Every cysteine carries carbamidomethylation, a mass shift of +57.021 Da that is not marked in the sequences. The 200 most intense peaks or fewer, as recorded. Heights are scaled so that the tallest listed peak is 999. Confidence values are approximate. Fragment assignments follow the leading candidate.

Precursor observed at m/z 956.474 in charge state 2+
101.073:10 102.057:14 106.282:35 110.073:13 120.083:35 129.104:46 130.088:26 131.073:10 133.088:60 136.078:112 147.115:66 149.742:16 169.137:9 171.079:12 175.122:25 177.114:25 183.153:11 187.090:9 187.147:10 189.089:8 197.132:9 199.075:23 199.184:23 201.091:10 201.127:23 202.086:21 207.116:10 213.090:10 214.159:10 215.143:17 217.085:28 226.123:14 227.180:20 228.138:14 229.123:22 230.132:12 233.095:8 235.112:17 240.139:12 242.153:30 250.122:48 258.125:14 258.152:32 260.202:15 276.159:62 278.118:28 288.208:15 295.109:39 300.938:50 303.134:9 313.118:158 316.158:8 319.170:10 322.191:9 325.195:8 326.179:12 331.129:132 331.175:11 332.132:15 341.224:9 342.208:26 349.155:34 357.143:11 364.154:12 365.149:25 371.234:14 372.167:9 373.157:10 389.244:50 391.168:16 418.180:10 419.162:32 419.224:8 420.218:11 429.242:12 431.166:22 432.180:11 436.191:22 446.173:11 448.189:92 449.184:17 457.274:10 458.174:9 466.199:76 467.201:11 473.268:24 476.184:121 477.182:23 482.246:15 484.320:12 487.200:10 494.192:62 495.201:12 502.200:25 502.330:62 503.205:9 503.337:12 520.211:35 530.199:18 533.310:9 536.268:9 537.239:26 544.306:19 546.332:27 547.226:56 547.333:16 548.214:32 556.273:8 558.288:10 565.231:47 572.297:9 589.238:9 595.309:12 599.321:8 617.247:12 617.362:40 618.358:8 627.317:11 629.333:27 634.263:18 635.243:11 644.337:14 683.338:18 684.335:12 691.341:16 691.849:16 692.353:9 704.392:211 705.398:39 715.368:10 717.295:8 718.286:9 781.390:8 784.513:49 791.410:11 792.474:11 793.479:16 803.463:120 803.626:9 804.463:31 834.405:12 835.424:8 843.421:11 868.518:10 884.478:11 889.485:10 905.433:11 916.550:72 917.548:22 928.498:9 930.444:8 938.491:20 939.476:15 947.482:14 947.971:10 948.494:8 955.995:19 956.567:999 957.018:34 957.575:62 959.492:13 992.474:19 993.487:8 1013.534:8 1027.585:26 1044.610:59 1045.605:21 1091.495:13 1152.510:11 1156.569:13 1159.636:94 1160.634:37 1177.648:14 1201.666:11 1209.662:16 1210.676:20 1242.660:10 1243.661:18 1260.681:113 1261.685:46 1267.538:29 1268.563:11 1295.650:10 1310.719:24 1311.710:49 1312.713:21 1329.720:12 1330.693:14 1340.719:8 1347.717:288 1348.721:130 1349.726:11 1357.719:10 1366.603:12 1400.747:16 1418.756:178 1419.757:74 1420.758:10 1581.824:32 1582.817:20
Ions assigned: 101.07 = immonium Q, 102.06 = a1, 129.10 = y1-H2O, 130.09 = y1-NH3, 136.08 = immonium Y, 147.12 = y1, 189.09 = a2, 199.08 = b2-H2O, 199.18 = internal LL-CO, 201.13 = internal DL-CO, 202.09 = internal SN, 207.12 = internal YA-CO, 214.16 = internal QL-CO, 217.09 = b2, 227.18 = internal LL, 229.12 = internal DL, 235.11 = internal YA, 242.15 = internal QL, 250.12 = internal NY-CO, 276.16 = y2, 278.12 = internal NY, 303.13 = a3, 313.12 = b3-H2O, 331.13 = b3, 332.13 = b3 13C, 341.22 = internal QLV, 342.21 = internal DLL, 349.16 = internal NYA, 365.15 = internal SNY, 371.23 = y3-H2O, 389.24 = y3, 429.24 = internal SDLL, 432.18 = internal STDQ, 436.19 = internal SNYA, 466.20 = a4, 467.20 = a4 13C, 476.18 = b4-H2O, 484.32 = y4-H2O, 494.19 = b4, 502.33 = y4, 503.34 = y4 13C, 537.24 = a5, 547.23 = b5-H2O, 565.23 = b5, 617.36 = y5, 635.24 = b6-NH3, 704.39 = y6, 705.40 = y6 13C, 791.41 = y14++, 803.46 = y7, 804.46 = y7 13C, 916.55 = y8, 917.55 = y8 13C, 1027.59 = y9-NH3, 1044.61 = y9, 1045.61 = y9 13C, 1159.64 = y10, 1160.63 = y10 13C, 1243.66 = y11-NH3, 1260.68 = y11, 1261.69 = y11 13C, 1330.69 = y12-NH3, 1347.72 = y12, 1348.72 = y12 13C, 1349.73 = y12 13C2, 1400.75 = y13-H2O, 1418.76 = y13, 1419.76 = y13 13C, 1420.76 = y13 13C2, 1581.82 = y14, 1582.82 = y14 13C
Best hit: ESNYASTDQLVSDLLEK - 0.99
Molecular formula: C81H130N20O33 | Theoretical neutral mass: 1910.9109 Da | Backbone bonds with an ion: 15 of 16 | Measured neutral mass: 1910.933 Da | Order not shown by the fragments: E1-S2

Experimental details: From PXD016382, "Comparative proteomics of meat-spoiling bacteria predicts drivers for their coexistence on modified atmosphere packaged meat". Digestion was done with trypsin. Instrument used: Q Exactive HF-X. Fragmentation used: HCD.